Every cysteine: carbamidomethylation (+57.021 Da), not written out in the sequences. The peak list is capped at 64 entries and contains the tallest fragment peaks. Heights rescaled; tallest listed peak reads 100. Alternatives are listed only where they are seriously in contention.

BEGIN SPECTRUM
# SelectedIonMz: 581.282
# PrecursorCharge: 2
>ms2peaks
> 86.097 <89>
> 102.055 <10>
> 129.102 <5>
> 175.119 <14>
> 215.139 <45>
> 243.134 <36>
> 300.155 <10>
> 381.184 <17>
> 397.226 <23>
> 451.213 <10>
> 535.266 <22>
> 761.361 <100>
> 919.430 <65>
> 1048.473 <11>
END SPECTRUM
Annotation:
ion	m/z
imm L/I	86.097
imm E	102.055
y1	175.119
a2	215.139
b2	243.134
b3	300.155
y6^2+	381.184
y8-H2O^2+	451.213
y4	535.266
y6	761.361
y8	919.430
y9	1048.473
Peptide: LQ(deam)GTPECSLR - 99%
Modified residues: deamidation on Q2
Theoretical neutral mass: 1160.5496 Da
Order taken from the database: P5-E6, C7-L9

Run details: Taxon: Rattus norvegicus. The sample: method: nanoLC-MS/MS, data-dependent acquisition, label-free. Cleavage enzyme: trypsin.